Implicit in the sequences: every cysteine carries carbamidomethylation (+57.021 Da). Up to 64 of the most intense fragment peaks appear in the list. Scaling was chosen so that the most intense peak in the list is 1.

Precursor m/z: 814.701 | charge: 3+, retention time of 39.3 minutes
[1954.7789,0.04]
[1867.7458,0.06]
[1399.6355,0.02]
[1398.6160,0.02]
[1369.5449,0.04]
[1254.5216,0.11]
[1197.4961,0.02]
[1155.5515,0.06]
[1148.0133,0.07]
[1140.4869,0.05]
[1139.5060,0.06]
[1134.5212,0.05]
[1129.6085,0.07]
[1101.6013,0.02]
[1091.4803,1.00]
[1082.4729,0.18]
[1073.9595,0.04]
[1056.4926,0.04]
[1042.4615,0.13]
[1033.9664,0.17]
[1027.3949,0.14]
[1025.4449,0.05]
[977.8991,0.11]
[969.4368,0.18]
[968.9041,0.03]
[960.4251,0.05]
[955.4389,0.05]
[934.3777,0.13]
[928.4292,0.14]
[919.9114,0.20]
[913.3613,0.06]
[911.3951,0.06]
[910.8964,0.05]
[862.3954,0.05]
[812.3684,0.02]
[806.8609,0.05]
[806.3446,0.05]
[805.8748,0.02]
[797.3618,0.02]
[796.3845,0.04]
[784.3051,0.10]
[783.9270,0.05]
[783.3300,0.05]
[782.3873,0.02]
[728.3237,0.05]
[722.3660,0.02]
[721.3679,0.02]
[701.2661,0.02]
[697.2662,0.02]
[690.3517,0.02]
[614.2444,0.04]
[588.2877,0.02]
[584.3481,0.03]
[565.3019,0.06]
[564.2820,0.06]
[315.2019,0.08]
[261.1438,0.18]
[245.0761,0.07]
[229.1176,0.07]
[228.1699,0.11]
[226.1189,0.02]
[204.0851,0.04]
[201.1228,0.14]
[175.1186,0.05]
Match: VKSPSGGAEDGGINESHTDVEDIE
Probability correct: 0.90
Modifications: none | Molecular formula: C99H156N28O44 | Monoisotopic mass: 2441.0830 Da | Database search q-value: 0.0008 | From protein: Uncharacterized protein (A0A7M7IMK8) | Protein positions: 283-306 | Organism: Nasonia vitripennis | Neutral mass: 2441.081 Da | Residues the ladder does not order: V1-K2, P4-D10, N14-T18
Annotated peaks: 261.14: y2, 228.17: b2, 315.20: b3, 928.43: b10, 1042.46: b12, 1155.55: b13, 862.40: b18++, 919.91: b19++, 969.44: b20++, 1033.97: b21++, 1091.48: b22++, 1148.01: b23++, 806.34: y15-H2O++, 796.38: b9-NH3, 911.40: b10-NH3, 1025.44: b12-NH3, 910.90: b19-H2O++, 960.43: b20-H2O++, 1082.47: b22-H2O++, 1139.51: b23-NH3++, 201.12: int VE-CO, 229.12: int VE, 245.08: int ED

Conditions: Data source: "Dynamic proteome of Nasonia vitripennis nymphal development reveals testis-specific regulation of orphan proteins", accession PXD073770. Organism of origin: Nasonia vitripennis. Enzymatic digestion was performed using trypsin. The spectra were recorded on Q Exactive HF.